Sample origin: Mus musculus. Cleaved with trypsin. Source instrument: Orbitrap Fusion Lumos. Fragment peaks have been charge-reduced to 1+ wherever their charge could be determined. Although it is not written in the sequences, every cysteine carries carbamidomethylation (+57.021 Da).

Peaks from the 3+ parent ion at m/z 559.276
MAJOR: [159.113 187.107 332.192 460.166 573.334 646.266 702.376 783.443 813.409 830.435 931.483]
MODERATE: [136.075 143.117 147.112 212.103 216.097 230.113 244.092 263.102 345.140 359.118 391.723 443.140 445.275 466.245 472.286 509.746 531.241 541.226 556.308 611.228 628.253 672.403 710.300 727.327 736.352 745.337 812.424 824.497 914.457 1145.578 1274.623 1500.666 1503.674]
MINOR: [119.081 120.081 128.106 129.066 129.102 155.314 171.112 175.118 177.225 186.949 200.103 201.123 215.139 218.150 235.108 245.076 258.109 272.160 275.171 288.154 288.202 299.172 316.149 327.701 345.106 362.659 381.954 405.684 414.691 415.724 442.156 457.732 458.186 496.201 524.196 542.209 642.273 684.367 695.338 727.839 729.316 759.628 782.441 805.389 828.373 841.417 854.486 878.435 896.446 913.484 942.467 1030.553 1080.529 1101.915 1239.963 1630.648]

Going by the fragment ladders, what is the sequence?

Converting the precursor at m/z 559.276 (3+) to neutral mass gives 1674.806 Da.

The y series is read from the C-terminus and starts from water plus a proton (19.018):
y1 147.112: +128.094 = K
y2 218.150: +71.038 = A
y3 275.171: +57.021 = G
y4 332.192: +57.021 = G
y5 445.275: +113.083 = L/I
y6 573.334: +128.059 = Q
y7 702.376: +129.042 = E
y8 830.435: +128.059 = Q
y9 931.483: +101.048 = T
y10 1030.553: +99.070 = V
y11 1145.578: +115.025 = D
y12 1274.623: +129.045 = E
The gap from the last y ion to the whole peptide (MH+) is 401.19, which corresponds to residues not identified by this step

b ions read from the N-terminal end; the starting point is a proton (1.007):
b2 187.107: +186.100 = possibly S + V (order not shown)
b3 288.154: +101.047 = T
b5 531.241: +243.087 = possibly D + Q, or E + N, or G + W (order not shown)
b6 646.266: +115.025 = D
b7 745.337: +99.071 = V

Joining the ladders at b 288.154 and y 1274.623: 114.04 = N

Partial sequence: (186.100 Da)TNEDVTQEQLGGAK. L stands for leucine or isoleucine, which have the same mass.

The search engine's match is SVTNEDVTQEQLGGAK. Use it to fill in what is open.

The gap of 186.100 is SV, calculated 186.100.
Peptide mass: 1674.806 Da (calculated).

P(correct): 99%
Labelled peaks: 147.112 -> y1, 218.150 -> y2, 275.171 -> y3, 332.192 -> y4, 445.275 -> y5, 573.334 -> y6, 702.376 -> y7, 830.435 -> y8, 415.724 -> y8^2+, 931.483 -> y9, 466.245 -> y9^2+, 1030.553 -> y10, 1145.578 -> y11, 1274.623 -> y12, 187.107 -> b2, 288.154 -> b3, 531.241 -> b5, 646.266 -> b6, 745.337 -> b7, 129.102 -> y1-18, 201.123 -> y2-17, 556.308 -> y6-17, 684.367 -> y7-18, 812.424 -> y8-18, 813.409 -> y8-17, 914.457 -> y9-17, 457.732 -> y9-17^2+, 736.352 -> y14-18^2+, 628.253 -> b6-18, 727.327 -> b7-18, 828.373 -> b8-18, 159.113 -> a2, 129.066 -> int. GA, 143.117 -> int. LG-28, 171.112 -> int. LG, 212.103 -> int. TQ-18, 216.097 -> int. TN, 230.113 -> int. TQ, 244.092 -> int. NE, 245.076 -> int. ED, 258.109 -> int. QE, 299.172 -> int. QLG, 316.149 -> int. DVT, 345.140 -> int. TNE, 359.118 -> int. NED, 458.186 -> int. NEDV, 460.166 -> int. TNED